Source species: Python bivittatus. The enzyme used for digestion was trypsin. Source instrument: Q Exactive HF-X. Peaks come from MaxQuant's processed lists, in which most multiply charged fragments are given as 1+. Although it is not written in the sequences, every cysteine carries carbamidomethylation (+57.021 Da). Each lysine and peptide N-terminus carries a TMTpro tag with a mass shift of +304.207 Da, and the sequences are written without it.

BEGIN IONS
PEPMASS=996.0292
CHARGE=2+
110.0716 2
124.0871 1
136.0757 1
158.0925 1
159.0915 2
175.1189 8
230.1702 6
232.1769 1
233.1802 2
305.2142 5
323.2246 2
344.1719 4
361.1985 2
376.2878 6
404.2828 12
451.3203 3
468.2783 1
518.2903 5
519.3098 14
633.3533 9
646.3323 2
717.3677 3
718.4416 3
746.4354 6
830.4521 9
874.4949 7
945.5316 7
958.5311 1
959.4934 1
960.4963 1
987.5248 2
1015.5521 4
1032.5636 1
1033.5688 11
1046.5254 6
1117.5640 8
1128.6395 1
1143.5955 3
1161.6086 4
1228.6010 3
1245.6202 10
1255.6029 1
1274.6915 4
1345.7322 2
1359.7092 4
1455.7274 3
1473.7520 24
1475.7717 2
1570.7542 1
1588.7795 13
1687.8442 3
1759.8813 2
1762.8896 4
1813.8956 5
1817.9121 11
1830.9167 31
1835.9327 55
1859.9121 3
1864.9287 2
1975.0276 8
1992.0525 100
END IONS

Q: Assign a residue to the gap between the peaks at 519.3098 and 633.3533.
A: Spacing 114.0435 -> asparagine (N), residue mass 114.0429.

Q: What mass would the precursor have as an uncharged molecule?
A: 1990.044 Da. Working: subtract the proton mass 1.00728 from the m/z, then multiply by 2.

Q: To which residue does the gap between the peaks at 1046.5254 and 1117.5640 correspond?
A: Taking the difference yields 71.0386, in agreement with alanine (A), residue mass 71.0371.

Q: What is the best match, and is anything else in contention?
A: VDNIQASELAEGVWR
Certainty: 99%

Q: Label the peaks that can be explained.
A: 519.3098 = b2 | 404.2828 = b1 | 1245.6202 = y11 | 633.3533 = b3 | 830.4521 = y7 | 1117.5640 = y10 | 175.1189 = y1 | 874.4949 = b5 | 945.5316 = b6 | 1046.5254 = y9 | 376.2878 = a1 | 746.4354 = b4 | 305.2142 = cleaved tag | 1161.6086 = b8 | 1274.6915 = b9 | 344.1719 = y2-NH3 | 1228.6010 = y11-NH3 | 1143.5955 = b8-H2O | 718.4416 = a4 | 1455.7274 = y13-NH3 | 717.3677 = y6 | 987.5248 = prec-NH3++ | 159.0915 = imm(W) | 361.1985 = y2 | 646.3323 = y5 | 1345.7322 = b10 | 1032.5636 = b7 | 1570.7542 = y14-NH3 | 158.0925 = y1-NH3 | 959.4934 = y8

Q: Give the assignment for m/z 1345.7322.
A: Ion b10 is the peak at m/z 1345.7322: the first 10 residues (VDNIQASELA), charge 1+.

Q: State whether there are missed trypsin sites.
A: Zero missed sites.

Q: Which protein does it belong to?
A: FACT complex subunit SSRP1 (SSRP1, A0A9F5J8H9), residues 40 to 54.